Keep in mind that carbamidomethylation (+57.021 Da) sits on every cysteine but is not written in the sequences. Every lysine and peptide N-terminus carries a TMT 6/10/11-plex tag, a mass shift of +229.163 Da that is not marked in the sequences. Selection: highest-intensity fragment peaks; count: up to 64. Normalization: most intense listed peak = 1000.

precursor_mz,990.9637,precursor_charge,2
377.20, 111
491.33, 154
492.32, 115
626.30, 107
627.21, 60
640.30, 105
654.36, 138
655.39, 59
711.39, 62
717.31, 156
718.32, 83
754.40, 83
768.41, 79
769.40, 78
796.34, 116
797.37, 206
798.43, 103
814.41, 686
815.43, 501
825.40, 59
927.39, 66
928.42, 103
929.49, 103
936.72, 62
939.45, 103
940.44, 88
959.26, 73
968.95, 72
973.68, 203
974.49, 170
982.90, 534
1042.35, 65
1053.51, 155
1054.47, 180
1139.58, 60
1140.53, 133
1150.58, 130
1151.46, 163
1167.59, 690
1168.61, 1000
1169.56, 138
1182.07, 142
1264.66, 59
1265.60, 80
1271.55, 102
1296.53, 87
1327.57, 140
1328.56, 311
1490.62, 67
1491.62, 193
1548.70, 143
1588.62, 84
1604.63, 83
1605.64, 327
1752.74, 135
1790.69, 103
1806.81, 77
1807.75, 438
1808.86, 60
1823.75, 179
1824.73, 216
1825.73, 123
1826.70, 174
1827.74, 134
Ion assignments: 717.31: y6 | 814.41: y7 | 928.42: y8 | 1042.35: y9 | 1327.57: y13 | 1490.62: y14 | 1604.63: y15 | 491.33: b2 | 654.36: b3 | 711.39: b4 | 768.41: b5 | 825.40: b6 | 939.45: b7 | 1053.51: b8 | 1167.59: b9 | 1264.66: b10 | 1806.81: b15 | 796.34: y7-H2O | 1150.58: b9-NH3 | 626.30: a3 | 377.20: y3 or b1 | 797.37: y7-NH3 or a6 | 982.90: parent-NH3++ | 655.39: b3 isotope | 718.32: y6 isotope
Peptide candidates: {"FNYGGGNNNPPWGSDR": "almost certain"}
Calculated monoisotopic mass: 1979.9077 Da | Mass error: +2.6 ppm | Matched intensity: 39% | Bonds covered: 11 of 15 | From protein: Chromodomain-helicase-DNA-binding protein 2 (CHD2, O14647) | Residues: 1646-1661 | Taxon: Homo sapiens | Observed mass: 1979.913 Da

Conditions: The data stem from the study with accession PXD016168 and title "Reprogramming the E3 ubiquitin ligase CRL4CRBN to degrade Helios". Organism: Homo sapiens. The protein sample was treated with trypsin for digestion. Measured on Orbitrap Fusion Lumos (CID). Fragments were measured at unit resolution, so match them within 0.5 m/z.